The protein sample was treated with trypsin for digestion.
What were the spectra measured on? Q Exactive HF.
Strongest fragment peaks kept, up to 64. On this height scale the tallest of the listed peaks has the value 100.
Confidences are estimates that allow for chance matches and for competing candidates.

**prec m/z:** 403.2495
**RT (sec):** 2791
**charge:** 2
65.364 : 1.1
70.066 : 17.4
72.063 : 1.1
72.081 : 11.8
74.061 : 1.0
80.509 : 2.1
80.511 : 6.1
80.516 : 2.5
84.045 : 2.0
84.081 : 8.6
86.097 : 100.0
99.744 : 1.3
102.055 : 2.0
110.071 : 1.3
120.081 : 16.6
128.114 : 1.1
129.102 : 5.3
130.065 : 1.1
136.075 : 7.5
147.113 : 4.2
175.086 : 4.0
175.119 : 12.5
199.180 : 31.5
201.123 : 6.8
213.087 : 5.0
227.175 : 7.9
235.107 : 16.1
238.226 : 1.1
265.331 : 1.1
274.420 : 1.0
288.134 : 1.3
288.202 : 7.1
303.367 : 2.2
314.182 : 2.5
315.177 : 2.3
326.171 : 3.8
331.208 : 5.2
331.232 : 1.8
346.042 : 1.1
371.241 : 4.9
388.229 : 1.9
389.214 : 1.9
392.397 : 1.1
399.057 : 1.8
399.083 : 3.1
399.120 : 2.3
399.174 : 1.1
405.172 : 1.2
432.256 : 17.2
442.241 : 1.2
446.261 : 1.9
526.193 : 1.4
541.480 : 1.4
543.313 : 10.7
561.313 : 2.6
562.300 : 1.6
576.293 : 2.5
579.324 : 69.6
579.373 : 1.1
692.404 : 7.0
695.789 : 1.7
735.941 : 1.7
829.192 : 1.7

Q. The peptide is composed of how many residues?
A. Its length is 7 residues.

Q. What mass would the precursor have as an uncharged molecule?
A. Computed: 804.484 Da. Method: (m/z − 1.00728) × 2.

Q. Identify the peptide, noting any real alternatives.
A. LLFTGVR
Confidence in the match: 0.99
Also possible: none in contention

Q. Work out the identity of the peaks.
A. 86.097 imm L/I; 579.324 y5; 199.180 a2; 432.256 y4; 120.081 imm F; 175.119 y1; 72.081 imm V; 227.175 b2; 692.404 y6; 331.208 y3; 561.313 y5-18; 314.182 y3-17; 562.300 y5-17; 74.061 imm T

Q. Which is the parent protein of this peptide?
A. Putative granulin (A0A3Q0KSR3), residues 630 to 636; the same sequence is also encoded elsewhere (other genes: 1).

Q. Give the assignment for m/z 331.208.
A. Ion y3 is the peak at m/z 331.208: the last 3 residues (GVR), charge 1+.